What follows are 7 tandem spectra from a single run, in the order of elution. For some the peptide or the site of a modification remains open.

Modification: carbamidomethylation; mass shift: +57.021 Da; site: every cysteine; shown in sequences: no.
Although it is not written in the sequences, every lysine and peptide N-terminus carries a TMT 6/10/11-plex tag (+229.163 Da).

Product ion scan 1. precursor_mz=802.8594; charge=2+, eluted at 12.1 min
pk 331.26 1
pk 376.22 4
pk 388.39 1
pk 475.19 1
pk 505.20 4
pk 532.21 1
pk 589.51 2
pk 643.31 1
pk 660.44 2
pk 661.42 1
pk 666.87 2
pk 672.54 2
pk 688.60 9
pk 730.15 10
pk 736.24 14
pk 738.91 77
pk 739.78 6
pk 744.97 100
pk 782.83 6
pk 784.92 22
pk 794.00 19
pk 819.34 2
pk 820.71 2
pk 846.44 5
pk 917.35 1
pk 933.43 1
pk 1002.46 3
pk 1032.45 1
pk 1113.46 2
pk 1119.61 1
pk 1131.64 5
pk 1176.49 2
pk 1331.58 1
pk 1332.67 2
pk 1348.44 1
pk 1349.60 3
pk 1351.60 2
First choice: TGSGGVASSS(ph)ESNR [very likely]
Mods: phosphorylation on S10
Precursor mass error: +0.0 ppm
Intensity explained: 18%
Observed mass: 1603.704 Da
Fragment assignments: 794.00 prec-H2O^2+, 688.60 b6, 1131.64 b11-H3PO4, 505.20 y4, 376.22 y3, 1002.46 b10-H3PO4, 1176.49 y13-H3PO4, 589.51 b5, 819.34 y8-H3PO4, 1332.67 b13-H3PO4, 1032.45 y11-H3PO4, 661.42 y6-H3PO4, 1119.61 y12-H3PO4

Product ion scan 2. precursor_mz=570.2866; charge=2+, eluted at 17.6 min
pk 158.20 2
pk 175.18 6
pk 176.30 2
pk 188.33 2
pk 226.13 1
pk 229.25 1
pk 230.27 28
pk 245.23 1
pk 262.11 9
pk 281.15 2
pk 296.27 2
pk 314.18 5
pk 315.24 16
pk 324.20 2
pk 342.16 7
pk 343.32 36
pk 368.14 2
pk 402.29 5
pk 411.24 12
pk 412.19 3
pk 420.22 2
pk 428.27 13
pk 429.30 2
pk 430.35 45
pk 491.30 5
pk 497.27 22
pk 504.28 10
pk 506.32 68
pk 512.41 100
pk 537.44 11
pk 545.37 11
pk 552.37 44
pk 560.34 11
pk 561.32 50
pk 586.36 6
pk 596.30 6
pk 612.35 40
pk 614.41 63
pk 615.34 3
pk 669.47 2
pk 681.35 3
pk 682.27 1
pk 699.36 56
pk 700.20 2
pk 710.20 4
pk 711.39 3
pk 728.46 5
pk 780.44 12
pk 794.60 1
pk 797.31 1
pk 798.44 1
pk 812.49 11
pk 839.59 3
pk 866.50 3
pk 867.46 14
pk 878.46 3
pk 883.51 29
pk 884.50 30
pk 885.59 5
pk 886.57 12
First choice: LSPSPS(ph)SR [likely]; LSPSPSS(ph)R [long shot]
The fragments leave the site open.
Observed mass: 1138.559 Da
Fragment assignments (top candidate): 614.41 b4, 699.36 y7-H3PO4, 561.32 prec-H2O^2+, 430.35 b2, 612.35 y6-H3PO4, 343.32 b1, 315.24 a1, 867.46 b7-H3PO4, 428.27 y4-H3PO4, 780.44 b6-H3PO4, 411.24 y3-H2O, 262.11 y2, 175.18 y1, 586.36 a4, 402.29 a2, 710.20 y6, 615.34 b4 isotope, 878.46 b6, 700.20 y7-H3PO4 isotope

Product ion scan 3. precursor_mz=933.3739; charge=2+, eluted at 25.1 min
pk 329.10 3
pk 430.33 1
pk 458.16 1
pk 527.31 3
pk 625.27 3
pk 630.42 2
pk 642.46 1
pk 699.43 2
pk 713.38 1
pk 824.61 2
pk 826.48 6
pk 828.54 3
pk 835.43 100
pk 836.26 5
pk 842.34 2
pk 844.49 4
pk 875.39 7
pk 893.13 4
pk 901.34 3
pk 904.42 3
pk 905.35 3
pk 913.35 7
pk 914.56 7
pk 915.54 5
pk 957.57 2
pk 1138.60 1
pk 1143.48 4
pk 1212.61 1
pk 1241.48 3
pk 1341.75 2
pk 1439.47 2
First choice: AESIS(ph)EEADS(ph)EPGR [very likely]
Mods: phosphorylation on S5 and phosphorylation on S10
Precursor mass error: +0.0 ppm
Intensity explained: 17%
Observed mass: 1864.733 Da
Fragment assignments: 1143.48 b9-H3PO4, 329.10 y3, 1241.48 b9, 527.31 y5-H3PO4, 625.27 y5, 828.54 b6-H3PO4, 842.34 y8-H3PO4, 630.42 b4, 1439.47 b11-H3PO4, 699.43 b5-H3PO4, 957.57 b7-H3PO4, 713.38 y7-H3PO4, 458.16 y4, 430.33 b2, 642.46 y6-H3PO4

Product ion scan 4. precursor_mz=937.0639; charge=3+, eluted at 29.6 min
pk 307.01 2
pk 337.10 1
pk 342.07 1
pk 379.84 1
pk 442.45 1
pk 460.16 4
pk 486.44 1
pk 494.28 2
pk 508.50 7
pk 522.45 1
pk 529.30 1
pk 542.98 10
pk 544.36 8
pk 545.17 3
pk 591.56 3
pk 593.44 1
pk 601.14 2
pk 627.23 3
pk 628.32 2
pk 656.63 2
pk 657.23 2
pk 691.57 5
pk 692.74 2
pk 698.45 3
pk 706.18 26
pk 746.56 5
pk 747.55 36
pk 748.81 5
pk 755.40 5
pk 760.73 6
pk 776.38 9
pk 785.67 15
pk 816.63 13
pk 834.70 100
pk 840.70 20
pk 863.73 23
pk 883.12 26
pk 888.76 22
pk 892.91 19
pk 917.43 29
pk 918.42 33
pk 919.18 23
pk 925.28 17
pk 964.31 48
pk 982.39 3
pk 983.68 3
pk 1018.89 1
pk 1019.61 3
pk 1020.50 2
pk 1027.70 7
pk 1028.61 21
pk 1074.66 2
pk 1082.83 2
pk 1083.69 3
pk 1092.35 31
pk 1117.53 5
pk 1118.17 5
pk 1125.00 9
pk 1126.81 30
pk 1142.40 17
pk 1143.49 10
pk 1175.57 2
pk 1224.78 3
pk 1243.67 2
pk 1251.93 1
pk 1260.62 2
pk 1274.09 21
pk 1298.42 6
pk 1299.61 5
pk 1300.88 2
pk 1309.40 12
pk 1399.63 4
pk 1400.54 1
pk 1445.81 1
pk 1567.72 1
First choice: QGADREES(ph)PMTGVCVQQS(ph)PVASS [very likely]
Mods: phosphorylation on S8 and phosphorylation on S18
Precursor mass error: -0.0 ppm
Intensity explained: 53%
Observed mass: 2808.170 Da
Fragment assignments: 834.70 b13^2+, 964.31 b15^2+, 747.55 b11-H2O^2+, 1092.35 b17^2+, 1126.81 b18-H3PO4^2+, 883.12 y8, 706.18 b10^2+, 1142.40 y10, 785.67 b13-H3PO4^2+, 1309.40 b21^2+, 1143.49 y10 isotope, 542.98 b8-H3PO4^2+, 508.50 b7^2+, 1298.42 y12, 755.40 y7, 1299.61 y12 isotope, 1399.63 y13, 460.16 y5, 982.39 y9, 627.23 y6, 1224.78 b20-H3PO4^2+, 657.23 y7-H3PO4, 1400.54 y13 isotope, 529.30 y6-H3PO4

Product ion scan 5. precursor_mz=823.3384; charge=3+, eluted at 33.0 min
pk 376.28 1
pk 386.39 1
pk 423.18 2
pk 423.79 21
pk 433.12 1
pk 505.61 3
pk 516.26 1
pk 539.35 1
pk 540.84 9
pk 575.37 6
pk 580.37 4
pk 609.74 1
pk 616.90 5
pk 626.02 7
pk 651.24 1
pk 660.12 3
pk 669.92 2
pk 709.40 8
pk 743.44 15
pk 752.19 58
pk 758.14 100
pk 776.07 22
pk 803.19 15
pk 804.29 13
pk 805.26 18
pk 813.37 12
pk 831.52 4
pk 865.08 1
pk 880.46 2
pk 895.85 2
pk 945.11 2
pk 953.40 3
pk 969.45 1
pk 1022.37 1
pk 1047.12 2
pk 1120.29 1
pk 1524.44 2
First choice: RFPTDYAS(ph)TS(ph)EDEFGSNR [likely]; RFPTDYAST(ph)S(ph)EDEFGSNR [long shot]
The fragments leave the site open.
Observed mass: 2466.993 Da
Fragment assignments (top candidate): 758.14 b10^2+, 423.79 b5^2+, 803.19 y13-H2O^2+ or y13-NH3^2+, 540.84 b7^2+, 709.40 y6, 626.02 b9-H3PO4^2+, 575.37 b8-H3PO4^2+, 580.37 y5, 831.52 b12-H3PO4^2+, 953.40 y8, 880.46 b12^2+, 895.85 b13-H3PO4^2+, 1524.44 y13-H3PO4, 376.28 y3

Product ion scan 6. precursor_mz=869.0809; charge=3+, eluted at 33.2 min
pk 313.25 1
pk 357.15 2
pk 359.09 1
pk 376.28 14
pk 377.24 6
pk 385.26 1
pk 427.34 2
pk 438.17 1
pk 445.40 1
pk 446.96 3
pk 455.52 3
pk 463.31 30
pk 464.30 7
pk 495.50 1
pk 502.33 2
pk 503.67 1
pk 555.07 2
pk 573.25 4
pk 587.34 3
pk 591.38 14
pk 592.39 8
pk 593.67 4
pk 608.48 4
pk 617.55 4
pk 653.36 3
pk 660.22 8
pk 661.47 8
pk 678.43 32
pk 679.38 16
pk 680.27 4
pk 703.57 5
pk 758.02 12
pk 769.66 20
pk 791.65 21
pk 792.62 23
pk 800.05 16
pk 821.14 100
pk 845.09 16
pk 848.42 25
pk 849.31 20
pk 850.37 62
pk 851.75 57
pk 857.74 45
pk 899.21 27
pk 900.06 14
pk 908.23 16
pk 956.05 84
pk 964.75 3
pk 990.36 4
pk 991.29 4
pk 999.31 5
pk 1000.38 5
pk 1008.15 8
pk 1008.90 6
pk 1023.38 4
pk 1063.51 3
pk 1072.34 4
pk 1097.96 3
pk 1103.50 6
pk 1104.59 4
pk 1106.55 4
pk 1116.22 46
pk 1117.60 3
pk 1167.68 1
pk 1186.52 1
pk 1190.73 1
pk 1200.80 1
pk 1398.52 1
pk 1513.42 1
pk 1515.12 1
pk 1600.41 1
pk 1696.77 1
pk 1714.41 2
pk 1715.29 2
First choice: NSADDEELT(ph)NDSLTLSQSK [likely]; NSADDEELTNDS(ph)LTLSQSK [long shot]
The fragments leave the site open.
Observed mass: 2604.221 Da
Fragment assignments (top candidate): 857.74 b13^2+, 678.43 y4, 463.31 y2, 899.21 b14-H2O^2+, 848.42 b13-H2O^2+, 791.65 y5 or b12-H2O^2+, 679.38 y4 isotope, 908.23 b14^2+, 591.38 y3, 376.28 y1, 1008.15 b16^2+, 661.47 y10^2+, 464.30 y2 isotope, 1103.50 b8, 990.36 b7, 1106.55 b18-H2O^2+, 1104.59 b8 isotope, 593.67 b9-H3PO4^2+, 446.96 y6^2+, 502.33 b3, 1186.52 b9-H3PO4, 1398.52 b10

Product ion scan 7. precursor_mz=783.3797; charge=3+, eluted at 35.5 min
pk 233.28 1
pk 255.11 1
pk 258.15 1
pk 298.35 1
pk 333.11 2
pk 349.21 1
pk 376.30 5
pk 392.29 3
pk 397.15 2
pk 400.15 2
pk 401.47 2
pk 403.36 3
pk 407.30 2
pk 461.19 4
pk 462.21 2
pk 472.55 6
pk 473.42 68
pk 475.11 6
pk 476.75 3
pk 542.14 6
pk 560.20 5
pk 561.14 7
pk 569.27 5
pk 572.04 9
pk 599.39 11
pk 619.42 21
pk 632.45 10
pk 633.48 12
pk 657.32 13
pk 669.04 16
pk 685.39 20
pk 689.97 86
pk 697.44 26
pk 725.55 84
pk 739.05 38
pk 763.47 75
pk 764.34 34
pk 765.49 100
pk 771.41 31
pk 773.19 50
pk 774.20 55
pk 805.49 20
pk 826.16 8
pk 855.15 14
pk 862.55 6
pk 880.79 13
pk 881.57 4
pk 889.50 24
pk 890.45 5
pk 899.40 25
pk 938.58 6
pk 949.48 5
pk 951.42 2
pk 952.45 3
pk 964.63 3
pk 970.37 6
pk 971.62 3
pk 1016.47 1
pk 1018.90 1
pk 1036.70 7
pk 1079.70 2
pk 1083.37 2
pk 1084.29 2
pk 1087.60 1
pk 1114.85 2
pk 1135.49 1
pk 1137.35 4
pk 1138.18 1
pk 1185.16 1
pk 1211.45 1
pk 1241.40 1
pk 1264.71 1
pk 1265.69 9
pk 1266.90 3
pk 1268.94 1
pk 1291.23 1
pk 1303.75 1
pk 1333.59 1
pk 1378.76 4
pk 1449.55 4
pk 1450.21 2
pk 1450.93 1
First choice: EM(ox)LWGSSTQLASDGS(ph)PK [near certain]
Mods: oxidation on M2 and phosphorylation on S15
Precursor mass error: -0.0 ppm
Intensity explained: 52%
Observed mass: 2347.117 Da
Fragment assignments: 689.97 b10^2+, 725.55 b11^2+, 763.47 y13-H2O^2+, 473.42 y2, 697.44 y4, 899.40 y6, 889.50 b15-H3PO4^2+, 619.42 b3, 805.49 b4, 855.15 b14^2+, 657.32 y10^2+, 633.48 b9^2+, 599.39 y4-H3PO4, 1265.69 b9, 1036.70 b7, 862.55 b5, 970.37 y7, 949.48 b6, 569.27 b8^2+, 376.30 y1, 1378.76 b10, 952.45 y7-H2O, 401.47 y6-H3PO4^2+

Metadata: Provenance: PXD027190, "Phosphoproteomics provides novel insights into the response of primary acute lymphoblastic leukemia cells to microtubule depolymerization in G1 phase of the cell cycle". The sample under study is from Homo sapiens. The sample: strain: ALL-5 primary acute lymphoblastic leukemia cells; material: cells (G1 phase, elutriated); health: acute lymphoblastic leukemia; medium: Iscove's Modified Dulbecco's Medium with supplements; extract: phosphopeptide enriched (TiO2 and Fe-NTA). enzyme=trypsin. Spectrometer: Orbitrap Fusion Lumos. Fragments were measured at unit resolution, so match them within 0.5 m/z.